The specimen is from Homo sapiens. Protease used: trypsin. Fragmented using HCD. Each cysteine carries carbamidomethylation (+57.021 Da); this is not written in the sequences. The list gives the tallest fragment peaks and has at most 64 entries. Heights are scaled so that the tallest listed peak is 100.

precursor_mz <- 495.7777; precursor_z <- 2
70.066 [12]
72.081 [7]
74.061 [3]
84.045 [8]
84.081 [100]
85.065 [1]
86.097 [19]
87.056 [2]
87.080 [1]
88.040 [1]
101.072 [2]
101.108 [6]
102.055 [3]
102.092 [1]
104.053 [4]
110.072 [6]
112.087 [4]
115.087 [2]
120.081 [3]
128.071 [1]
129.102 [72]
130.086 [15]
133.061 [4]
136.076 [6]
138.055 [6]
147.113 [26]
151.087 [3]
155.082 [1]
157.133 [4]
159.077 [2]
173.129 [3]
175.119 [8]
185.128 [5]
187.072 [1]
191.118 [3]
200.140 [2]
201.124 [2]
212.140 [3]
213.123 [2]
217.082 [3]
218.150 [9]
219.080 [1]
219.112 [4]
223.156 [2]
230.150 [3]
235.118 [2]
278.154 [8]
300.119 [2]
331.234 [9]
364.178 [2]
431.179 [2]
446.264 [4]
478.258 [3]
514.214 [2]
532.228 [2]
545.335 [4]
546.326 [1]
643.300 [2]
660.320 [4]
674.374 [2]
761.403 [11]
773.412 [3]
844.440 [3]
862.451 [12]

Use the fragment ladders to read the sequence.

From precursor m/z 495.7777 and charge 2+, the neutral mass comes to 989.541 Da.

y series (read from the C-terminus; start 19.018, water plus a proton):
y1 147.113: +128.095 = K
y2 218.150: +71.037 = A
y3 331.234: +113.084 = L/I
y4 446.264: +115.030 = D
y5 545.335: +99.071 = V
y6 674.374: +129.039 = E
y7 761.403: +87.029 = S
y8 862.451: +101.048 = T
From the last y ion to the intact peptide (MH+): 128.10 = K

b ladder, read from the N-terminal end, beginning with a proton (1.007):
b2 230.150: +229.143 = tentatively K + T, order unknown
b 660.320: +430.170 = residues left unassigned
b 844.440: +184.120 = tentatively A + L/I, order unknown
Final b -> MH+ less water: 128.10 = K

This spectrum was matched to KTSEVDLAK, which has a computed mass of 989.539 Da. These steps cannot tell L from I.

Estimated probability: 99%
Fragment ions:
- 72.081: imm V
- 74.061: imm T
- 84.045: imm E-H2O
- 84.081: imm K-NH3
- 86.097: imm L/I
- 88.040: imm D
- 101.108: a1
- 102.055: imm E
- 129.102: y1-H2O
- 130.086: y1-NH3
- 147.113: y1
- 200.140: y2-H2O
- 201.124: y2-NH3
- 212.140: b2-H2O
- 213.123: b2-NH3
- 218.150: y2
- 230.150: b2
- 331.234: y3
- 431.179: int. SEVD
- 446.264: y4
- 545.335: y5
- 660.320: b6
- 674.374: y6
- 761.403: y7
- 844.440: b8
- 862.451: y8